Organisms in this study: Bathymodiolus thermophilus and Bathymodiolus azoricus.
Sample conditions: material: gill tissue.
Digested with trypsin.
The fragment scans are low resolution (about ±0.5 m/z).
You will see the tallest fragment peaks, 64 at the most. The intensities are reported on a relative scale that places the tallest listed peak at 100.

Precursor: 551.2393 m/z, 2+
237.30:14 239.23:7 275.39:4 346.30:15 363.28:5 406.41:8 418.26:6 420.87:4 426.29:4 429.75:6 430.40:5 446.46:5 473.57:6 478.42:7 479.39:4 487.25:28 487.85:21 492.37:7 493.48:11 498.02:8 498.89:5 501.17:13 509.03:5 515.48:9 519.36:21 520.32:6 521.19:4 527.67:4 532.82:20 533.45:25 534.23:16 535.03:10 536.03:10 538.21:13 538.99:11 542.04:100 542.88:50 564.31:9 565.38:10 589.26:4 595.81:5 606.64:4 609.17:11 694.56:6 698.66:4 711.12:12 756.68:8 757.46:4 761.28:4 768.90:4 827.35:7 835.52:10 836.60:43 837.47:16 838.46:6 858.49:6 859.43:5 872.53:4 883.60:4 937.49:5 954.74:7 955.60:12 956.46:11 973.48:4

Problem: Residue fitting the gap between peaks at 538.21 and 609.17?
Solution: The residue matching the gap of 70.96 is alanine (A), residue mass 71.04.

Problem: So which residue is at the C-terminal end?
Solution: The residue is lysine (K).

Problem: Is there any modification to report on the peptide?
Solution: Yes; oxidation on M5 and oxidation on M7.

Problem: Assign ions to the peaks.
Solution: {"prec-H2O^2+": 542.04, "y8^2+": 487.25, "y3": 346.30, "b5": 538.21, "y6": 711.12, "b9": 955.60, "y4": 493.48, "b6": 609.17, "y5": 564.31, "b8": 827.35, "y7^2+": 429.75, "y7": 858.49, "b9-H2O": 937.49, "a4": 363.28, "y2": 275.39, "y8": 973.48}

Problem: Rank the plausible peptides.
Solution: GADFM[Oxidation]AM[Oxidation]AQK
Confidence in the match: high

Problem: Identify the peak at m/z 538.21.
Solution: m/z 538.21 corresponds to b5, i.e. the first 5 residues (GADFM), charge 1+.

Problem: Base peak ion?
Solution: The peak at m/z 542.04 is assigned to prec-H2O^2+, which represents the whole peptide after loss of water.

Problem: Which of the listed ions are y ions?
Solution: y2, y3, y4, y5, y6, y7 and y8.